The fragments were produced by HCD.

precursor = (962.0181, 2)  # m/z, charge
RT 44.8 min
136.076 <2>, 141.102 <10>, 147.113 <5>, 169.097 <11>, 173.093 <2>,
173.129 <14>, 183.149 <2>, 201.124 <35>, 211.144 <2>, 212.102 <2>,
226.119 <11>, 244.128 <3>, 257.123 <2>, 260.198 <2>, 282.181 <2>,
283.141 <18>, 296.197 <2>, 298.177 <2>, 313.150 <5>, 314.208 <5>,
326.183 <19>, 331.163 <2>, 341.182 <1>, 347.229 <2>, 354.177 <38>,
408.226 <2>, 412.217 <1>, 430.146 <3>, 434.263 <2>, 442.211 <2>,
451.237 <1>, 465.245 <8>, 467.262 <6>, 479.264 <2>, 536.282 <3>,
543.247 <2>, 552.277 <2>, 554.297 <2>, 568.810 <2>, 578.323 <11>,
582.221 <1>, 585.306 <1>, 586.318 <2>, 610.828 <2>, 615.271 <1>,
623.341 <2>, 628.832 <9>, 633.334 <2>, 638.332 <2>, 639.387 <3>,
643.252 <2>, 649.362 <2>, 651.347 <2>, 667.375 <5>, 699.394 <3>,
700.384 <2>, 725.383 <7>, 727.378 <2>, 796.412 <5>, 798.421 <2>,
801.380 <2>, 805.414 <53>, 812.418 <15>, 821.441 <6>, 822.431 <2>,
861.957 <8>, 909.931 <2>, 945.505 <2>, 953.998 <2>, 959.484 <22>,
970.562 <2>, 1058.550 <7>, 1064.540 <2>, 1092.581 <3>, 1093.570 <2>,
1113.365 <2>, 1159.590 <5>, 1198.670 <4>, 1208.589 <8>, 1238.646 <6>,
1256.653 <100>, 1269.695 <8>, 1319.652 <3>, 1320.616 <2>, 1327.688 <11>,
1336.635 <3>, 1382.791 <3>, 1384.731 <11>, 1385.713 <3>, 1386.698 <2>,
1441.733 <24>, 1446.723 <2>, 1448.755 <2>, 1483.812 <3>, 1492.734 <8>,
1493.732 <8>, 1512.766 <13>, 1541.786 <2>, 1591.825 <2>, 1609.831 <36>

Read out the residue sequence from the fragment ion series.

The 2+ precursor ion, m/z 962.0181, has neutral mass 1922.022 Da.

Start at 19.018 (water plus a proton) and follow the y series from the C-terminus:
y1 147.113: +128.095 = K
y2 260.198: +113.085 = L/I
y3 347.229: +87.031 = S
y4 434.263: +87.034 = S
y6 578.323: +144.060 = possibly G + S (order not shown)
y7 725.383: +147.060 = F
y8 812.418: +87.035 = S
y9 959.484: +147.066 = F
y10 1058.550: +99.066 = V
y11 1159.590: +101.040 = T
y12 1256.653: +97.063 = P
y13 1327.688: +71.035 = A
y? 1441.733: +114.045 = tentatively N, or G + G
y? 1512.766: +71.033 = A
y? 1609.831: +97.065 = P
From the last y ion up to MH+: 313.20 = a gap, not read here

b fragments, read from the N-terminus, starting with one proton (1.007):
b2 201.124: +200.117 = possibly L/I + S, or T + V (order not shown)
b3 314.208: +113.084 = L/I
b? 667.375: +353.167 = a gap, not read here

So far the sequence reads <200.117>LPA<114.045>APTVFSF<144.060>SSLK, with masses in place of the unread parts. L stands for leucine or isoleucine, which have the same mass.

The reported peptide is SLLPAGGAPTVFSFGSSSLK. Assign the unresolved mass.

- SL: calculated 200.116, observed 200.117
- GG: calculated 114.043, observed 114.045
- GS: calculated 144.053, observed 144.060
Whole peptide: calculated 1922.015 Da, measured 1922.022.

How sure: 99%
Labelled peaks: 141.102 = int PA-CO, 147.113 = y1, 169.097 = int PA, 173.129 = a2, 183.149 = int LP-CO, 201.124 = b2, 211.144 = int LP, 226.119 = int PAG, 257.123 = int AGGA, 260.198 = y2, 282.181 = int LPA, 283.141 = int PAGG, 296.197 = b3-H2O, 298.177 = int PTV, 314.208 = b3, 347.229 = y3, 354.177 = int PAGGA, 434.263 = y4, 578.323 = y6, 628.832 = y12 2+, 639.387 = a8, 649.362 = b8-H2O, 667.375 = b8, 725.383 = y7, 796.412 = y17-H2O 2+, 805.414 = y17 2+, 812.418 = y8, 861.957 = y18 2+, 959.484 = y9, 1058.550 = y10, 1159.590 = y11, 1238.646 = y12-H2O, 1256.653 = y12, 1327.688 = y13, 1384.731 = y14, 1441.733 = y15, 1512.766 = y16, 1591.825 = y17-H2O, 1609.831 = y17